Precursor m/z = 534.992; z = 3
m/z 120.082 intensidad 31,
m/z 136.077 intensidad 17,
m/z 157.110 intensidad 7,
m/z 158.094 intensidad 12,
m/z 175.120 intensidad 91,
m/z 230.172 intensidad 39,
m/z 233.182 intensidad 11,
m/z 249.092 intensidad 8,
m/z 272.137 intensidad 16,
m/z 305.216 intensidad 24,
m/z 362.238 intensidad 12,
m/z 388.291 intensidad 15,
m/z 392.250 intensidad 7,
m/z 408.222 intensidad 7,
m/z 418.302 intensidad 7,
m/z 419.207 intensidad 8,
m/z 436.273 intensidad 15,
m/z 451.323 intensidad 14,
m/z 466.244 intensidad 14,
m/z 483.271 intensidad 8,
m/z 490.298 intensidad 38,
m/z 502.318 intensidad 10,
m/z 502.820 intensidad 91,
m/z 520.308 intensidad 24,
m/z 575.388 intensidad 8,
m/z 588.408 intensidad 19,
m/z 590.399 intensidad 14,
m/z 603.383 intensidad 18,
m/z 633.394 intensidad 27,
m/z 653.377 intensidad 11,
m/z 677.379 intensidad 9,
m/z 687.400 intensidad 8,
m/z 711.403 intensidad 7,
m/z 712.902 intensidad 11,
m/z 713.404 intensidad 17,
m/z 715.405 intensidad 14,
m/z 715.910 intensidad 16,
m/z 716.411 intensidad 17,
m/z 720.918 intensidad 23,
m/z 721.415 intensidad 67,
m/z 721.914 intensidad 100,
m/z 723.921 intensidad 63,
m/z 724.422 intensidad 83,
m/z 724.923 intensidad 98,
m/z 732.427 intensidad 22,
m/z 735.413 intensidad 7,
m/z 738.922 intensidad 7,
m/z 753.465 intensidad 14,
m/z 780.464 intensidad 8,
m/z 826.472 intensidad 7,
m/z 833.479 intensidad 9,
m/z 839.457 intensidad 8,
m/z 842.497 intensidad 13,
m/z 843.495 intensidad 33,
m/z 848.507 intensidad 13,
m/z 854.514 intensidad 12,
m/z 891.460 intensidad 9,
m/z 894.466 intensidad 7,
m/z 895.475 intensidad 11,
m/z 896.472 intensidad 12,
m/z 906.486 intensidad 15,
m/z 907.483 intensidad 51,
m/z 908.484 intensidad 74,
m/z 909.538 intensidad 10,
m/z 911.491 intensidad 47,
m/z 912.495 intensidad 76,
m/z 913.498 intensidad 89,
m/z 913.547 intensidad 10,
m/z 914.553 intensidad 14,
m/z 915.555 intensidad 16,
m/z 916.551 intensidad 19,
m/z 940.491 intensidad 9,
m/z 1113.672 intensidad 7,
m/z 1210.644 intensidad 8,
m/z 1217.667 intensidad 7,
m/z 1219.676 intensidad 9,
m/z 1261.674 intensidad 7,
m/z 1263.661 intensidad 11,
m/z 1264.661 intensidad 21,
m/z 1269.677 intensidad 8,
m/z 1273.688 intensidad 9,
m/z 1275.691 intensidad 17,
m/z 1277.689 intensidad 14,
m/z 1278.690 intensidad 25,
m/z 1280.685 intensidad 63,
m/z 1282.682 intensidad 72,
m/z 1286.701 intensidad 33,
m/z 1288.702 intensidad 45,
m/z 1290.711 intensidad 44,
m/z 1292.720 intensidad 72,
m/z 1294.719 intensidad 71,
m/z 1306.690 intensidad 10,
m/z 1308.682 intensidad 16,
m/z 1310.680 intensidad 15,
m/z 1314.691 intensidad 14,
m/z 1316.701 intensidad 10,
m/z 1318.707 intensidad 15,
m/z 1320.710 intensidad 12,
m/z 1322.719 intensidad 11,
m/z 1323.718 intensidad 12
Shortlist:
1. (tmtpro)-GQLETYK(tmtpro)R: 0.90
Mods: a TMTpro tag on the N-terminus and a TMTpro tag on K7
Calculated monoisotopic mass: 1601.9386 Da
Explained intensity: 14%
Cleavages seen: 6 of 7
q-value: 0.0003
Protein match: Protein Hook homolog 3 (Hook3, Q8BUK6)
Location: 366-373
Organism: Mus musculus
Order not shown by the fragments: Y6-K7
Assignments:
ion	m/z
y1 +R	175.12
y4++ +TYK(tmtpro)	436.27
y6 +LE	1113.67
b1 +(tmtpro)-G	362.24
b2 +Q	490.30
b3 +L	603.38
b4 +E	732.43
b5 +T	833.48
y1-H2O	157.11
y1-NH3	158.09
y2-NH3	590.40
y3-NH3	753.47
y4-NH3	854.51
b4-NH3	715.41
a3	575.39
imm. Y	136.08
cleaved tag	305.22

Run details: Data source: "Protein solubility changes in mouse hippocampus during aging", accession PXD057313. The sample was sourced from Mus musculus. Experimental condition: run type: fraction series; material: hippocampus; fraction: 1. Proteins were proteolysed with trypsin. Data were collected with HCD fragmentation on Orbitrap Exploris 480.